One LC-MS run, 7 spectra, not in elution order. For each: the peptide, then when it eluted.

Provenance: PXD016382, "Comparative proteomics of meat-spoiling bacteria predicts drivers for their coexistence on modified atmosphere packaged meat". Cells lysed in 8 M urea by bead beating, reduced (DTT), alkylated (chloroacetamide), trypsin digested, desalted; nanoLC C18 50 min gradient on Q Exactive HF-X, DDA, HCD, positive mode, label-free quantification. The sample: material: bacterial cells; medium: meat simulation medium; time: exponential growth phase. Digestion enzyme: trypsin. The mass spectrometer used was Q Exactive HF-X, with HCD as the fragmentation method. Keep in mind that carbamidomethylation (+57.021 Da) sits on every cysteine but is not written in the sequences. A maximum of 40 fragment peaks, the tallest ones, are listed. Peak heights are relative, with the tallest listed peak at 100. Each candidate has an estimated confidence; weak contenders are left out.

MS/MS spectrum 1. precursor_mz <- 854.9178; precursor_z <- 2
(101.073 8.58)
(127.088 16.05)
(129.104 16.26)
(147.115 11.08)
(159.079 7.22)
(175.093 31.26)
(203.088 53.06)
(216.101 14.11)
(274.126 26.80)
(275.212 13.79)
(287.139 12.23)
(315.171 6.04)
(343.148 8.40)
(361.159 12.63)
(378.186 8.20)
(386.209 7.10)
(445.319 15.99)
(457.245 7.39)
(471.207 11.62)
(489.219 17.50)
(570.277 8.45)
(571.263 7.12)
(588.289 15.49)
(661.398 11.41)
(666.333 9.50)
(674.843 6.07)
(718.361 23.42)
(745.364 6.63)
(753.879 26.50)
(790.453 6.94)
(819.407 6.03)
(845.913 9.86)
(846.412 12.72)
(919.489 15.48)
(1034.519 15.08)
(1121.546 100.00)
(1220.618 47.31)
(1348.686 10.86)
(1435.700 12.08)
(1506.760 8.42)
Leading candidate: AMASQVSDEESEGLKK (almost certain, 99%)
Peaks accounted for: y1 +K 147.115; y2 +K 275.212; y4 +GL 445.319; y6 +SE 661.398; y8 +EE 919.489; y9 +D 1034.519; y10 +S 1121.546; y11 +V 1220.618; y12 +Q 1348.686; y12^2+ 674.843; y13 +S 1435.700; y13^2+ 718.361; y14 +A 1506.760; y14^2+ 753.879; y15^2+ +M 819.407; b2 +AM 203.088; b3 +A 274.126; b4 +S 361.159; b5 +Q 489.219; b6 +V 588.289; y1-H2O 129.104; y12-NH3^2+ 666.333; y14-NH3^2+ 745.364; b4-H2O 343.148; b5-H2O 471.207; b6-H2O 570.277; b6-NH3 571.263; a2 175.093; precursor-H2O^2+ 845.913; precursor-NH3^2+ 846.412; AS internal 159.079; SQ internal 216.101; ASQ internal 287.139; SQV internal 315.171; ASQV internal 386.209; immonium Q 101.073
Elution time: 31.8 minutes

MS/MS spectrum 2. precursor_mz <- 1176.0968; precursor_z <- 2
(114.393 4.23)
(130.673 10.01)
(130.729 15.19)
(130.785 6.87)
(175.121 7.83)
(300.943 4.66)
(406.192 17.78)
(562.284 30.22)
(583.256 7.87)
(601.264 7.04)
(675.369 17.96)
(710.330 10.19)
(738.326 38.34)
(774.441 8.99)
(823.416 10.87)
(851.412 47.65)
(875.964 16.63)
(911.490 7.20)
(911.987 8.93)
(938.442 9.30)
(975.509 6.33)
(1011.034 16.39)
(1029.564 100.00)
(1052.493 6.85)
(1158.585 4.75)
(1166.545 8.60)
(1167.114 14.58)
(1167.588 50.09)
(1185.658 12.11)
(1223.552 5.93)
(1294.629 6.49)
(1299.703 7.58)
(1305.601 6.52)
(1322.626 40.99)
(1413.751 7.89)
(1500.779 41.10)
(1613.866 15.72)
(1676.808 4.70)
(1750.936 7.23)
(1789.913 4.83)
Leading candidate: GGTDAGAAHISNNGVPSAVIGVCAR (almost certain, 99%)
Peaks accounted for: y1 +R 175.121; y3 +CA 406.192; y5 +GV 562.284; y6 +I 675.369; y7 +V 774.441; y10 +PSA 1029.564; y12 +GV 1185.658; y13 +N 1299.703; y14 +N 1413.751; y15 +S 1500.779; y16 +I 1613.866; y17 +H 1750.936; y17^2+ 875.964; y18^2+ +A 911.490; y20^2+ +GA 975.509; y21^2+ +A 1011.034; b8 601.264; b9 +H 738.326; b10 +I 851.412; b11 +S 938.442; b12 +N 1052.493; b13 +N 1166.545; b14 +G 1223.552; b15 +V 1322.626; b19 1676.808; b20 +I 1789.913; b8-H2O 583.256; b15-NH3 1305.601; a9 710.330; a10 823.416; a15 1294.629; precursor-NH3^2+ 1167.588; y18^2+ isotope 911.987
Elution time: 43.9 minutes

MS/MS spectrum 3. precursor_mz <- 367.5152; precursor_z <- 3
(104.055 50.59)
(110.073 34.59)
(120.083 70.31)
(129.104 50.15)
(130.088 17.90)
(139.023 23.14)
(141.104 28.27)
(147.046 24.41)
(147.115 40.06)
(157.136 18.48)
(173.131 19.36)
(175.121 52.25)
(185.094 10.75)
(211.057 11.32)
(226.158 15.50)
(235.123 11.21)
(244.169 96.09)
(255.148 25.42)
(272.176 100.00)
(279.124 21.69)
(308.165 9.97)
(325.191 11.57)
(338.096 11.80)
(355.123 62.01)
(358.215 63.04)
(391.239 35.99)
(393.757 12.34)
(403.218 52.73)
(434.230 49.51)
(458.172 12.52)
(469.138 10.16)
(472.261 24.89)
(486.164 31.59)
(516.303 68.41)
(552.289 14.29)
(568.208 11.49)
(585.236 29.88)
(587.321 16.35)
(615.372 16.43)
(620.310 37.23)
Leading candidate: CGHMVLMPR (almost certain, 99%)
Peaks accounted for: y1 +R 175.121; y2 +P 272.176; y3 +M 403.218; y4 +L 516.303; y5 +V 615.372; b3 +CGH 355.123; b4 +M 486.164; b5 +V 585.236; y2-NH3 255.148; a4 458.172; immonium M 104.055; immonium H 110.073
Elution time: 37.2 minutes

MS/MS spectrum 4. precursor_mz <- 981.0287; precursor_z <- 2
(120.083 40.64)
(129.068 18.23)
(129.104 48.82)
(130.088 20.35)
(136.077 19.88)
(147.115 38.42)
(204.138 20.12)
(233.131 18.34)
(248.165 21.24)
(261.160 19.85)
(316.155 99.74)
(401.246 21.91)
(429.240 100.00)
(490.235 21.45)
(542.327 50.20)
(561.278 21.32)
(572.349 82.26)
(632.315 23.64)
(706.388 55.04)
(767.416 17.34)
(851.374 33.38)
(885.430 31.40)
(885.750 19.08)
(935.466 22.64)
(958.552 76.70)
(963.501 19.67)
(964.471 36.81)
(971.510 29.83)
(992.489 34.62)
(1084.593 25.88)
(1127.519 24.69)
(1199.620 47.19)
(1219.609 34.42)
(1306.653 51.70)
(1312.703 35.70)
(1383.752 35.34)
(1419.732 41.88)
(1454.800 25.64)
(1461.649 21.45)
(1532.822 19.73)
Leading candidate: SDLIILSGGLGPTKDDMTK (almost certain, 99%)
Peaks accounted for: y1 +K 147.115; y2 +T 248.165; y8 935.466; y9 +G 992.489; y12 +GGL 1219.609; y13 +S 1306.653; y14 +L 1419.732; y15 +I 1532.822; b3 +SDL 316.155; b4 +I 429.240; b5 +I 542.327; y1-H2O 129.104; y1-NH3 130.088; a4 401.246
Likely also present: SAFTTAAIDLGAHPEYLGK [z=2] - y2 204.138; y6 706.388; y9 971.510; y10 1084.593; y11 1199.620; y12 1312.703; y13 1383.752
Elution time: 53.0 minutes

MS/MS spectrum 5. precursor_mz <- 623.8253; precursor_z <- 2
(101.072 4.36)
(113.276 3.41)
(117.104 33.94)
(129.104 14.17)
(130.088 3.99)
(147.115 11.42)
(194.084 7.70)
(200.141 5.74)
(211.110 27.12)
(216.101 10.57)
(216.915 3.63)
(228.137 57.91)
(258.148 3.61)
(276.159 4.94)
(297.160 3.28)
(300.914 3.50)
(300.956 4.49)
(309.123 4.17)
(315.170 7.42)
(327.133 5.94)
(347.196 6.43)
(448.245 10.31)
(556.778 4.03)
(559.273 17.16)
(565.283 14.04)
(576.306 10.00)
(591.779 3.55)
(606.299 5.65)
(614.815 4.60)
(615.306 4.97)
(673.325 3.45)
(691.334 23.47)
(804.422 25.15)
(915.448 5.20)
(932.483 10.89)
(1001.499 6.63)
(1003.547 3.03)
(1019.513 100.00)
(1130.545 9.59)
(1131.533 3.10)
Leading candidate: VQSQLDQTAEK (almost certain, 99%)
Peaks accounted for: y1 +K 147.115; y2 +E 276.159; y3 +A 347.196; y4 +T 448.245; y5 +Q 576.306; y6 +D 691.334; y7 +L 804.422; y8 +Q 932.483; y9 +S 1019.513; b2 +VQ 228.137; b3 +S 315.170; y1-H2O 129.104; y1-NH3 130.088; y2-H2O 258.148; y6-H2O 673.325; y8-NH3 915.448; y9-H2O 1001.499; y10-NH3 1130.545; y10-H2O^2+ 565.283; b2-NH3 211.110; b3-H2O 297.160; a2 200.141; precursor-H2O^2+ 614.815; precursor-NH3^2+ 615.306; QS internal 216.101; immonium Q 101.072
Elution time: 27.1 minutes

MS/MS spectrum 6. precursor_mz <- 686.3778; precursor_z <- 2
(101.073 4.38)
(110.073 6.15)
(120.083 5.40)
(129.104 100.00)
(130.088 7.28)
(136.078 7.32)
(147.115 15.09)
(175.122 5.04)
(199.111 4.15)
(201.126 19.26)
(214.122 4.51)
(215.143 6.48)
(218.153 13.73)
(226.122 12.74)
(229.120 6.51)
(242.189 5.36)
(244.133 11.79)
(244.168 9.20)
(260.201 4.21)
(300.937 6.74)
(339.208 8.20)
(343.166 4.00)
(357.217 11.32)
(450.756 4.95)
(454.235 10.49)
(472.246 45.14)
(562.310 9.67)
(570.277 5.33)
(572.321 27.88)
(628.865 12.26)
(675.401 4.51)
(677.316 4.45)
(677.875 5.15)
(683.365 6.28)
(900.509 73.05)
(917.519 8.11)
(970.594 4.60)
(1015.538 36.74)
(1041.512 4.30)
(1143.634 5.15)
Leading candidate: DLKDPQICAIAK (almost certain, 99%)
Peaks accounted for: y1 +K 147.115; y2 +A 218.153; y5 +CAI 562.310; y6 +I 675.401; y8 +PQ 900.509; y8^2+ 450.756; y9 +D 1015.538; y10 +K 1143.634; y10^2+ 572.321; y11^2+ +L 628.865; b2 +DL 229.120; b3 +K 357.217; b4 +D 472.246; b9 1041.512; y1-H2O 129.104; y1-NH3 130.088; b3-H2O 339.208; b4-H2O 454.235; a2 201.126; PQ internal 226.122; LK internal 242.189; KD internal 244.133; PQICA internal 570.277; PQICAI internal 683.365; immonium Q 101.073
Elution time: 41.2 minutes

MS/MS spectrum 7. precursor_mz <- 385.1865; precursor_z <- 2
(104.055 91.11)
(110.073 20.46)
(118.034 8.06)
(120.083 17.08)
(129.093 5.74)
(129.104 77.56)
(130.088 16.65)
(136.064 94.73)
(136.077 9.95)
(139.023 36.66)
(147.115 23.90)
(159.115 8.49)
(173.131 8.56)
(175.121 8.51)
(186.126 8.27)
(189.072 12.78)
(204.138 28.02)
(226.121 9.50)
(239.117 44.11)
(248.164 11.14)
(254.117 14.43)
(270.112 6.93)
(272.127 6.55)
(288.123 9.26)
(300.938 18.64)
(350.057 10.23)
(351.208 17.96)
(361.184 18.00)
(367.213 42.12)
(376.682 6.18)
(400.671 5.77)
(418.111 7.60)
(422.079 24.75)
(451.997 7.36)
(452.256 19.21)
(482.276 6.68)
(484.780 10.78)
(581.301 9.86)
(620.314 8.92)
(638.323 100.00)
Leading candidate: MGETFGK (almost certain, 99%)
Peaks accounted for: y1 +K 147.115; y2 +G 204.138; y3 +F 351.208; y4 +T 452.256; y5 +E 581.301; y6 +G 638.323; b2 +MG 189.072; y1-H2O 129.104; y1-NH3 130.088; y2-H2O 186.126; y6-H2O 620.314; GET-H2O internal 270.112; GET internal 288.123; immonium M 104.055; immonium F 120.083
Elution time: 30.5 minutes